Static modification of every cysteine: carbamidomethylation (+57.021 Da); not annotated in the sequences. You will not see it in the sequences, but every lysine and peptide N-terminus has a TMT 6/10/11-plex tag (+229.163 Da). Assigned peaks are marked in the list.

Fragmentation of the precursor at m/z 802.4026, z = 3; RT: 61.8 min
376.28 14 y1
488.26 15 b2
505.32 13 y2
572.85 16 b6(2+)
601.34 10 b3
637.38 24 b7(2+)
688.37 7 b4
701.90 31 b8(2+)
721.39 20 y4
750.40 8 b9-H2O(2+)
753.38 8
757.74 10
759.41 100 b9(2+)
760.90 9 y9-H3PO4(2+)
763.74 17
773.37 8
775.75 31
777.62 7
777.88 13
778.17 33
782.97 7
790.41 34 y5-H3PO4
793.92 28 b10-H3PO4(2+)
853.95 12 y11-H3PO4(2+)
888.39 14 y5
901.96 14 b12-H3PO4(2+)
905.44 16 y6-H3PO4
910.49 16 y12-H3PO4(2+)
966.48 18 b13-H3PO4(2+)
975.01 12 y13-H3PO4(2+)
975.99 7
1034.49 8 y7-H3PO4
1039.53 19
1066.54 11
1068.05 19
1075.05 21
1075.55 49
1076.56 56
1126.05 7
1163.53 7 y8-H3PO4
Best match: EELSVKEEDS(+79.97)SEEK
Match probability: 95%
Chemical formula: C90[13C]12H169N19[15N]3O41P
Precursor error: -0.3 ppm
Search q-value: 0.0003
Residues the ladder does not order: E1-E2, V5-K6, S11-E12

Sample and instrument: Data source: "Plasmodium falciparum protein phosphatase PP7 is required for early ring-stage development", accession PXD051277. Sample: Plasmodium falciparum 3D7. Enzyme: trypsin. Instrument: Orbitrap Eclipse (fragmentation by CID).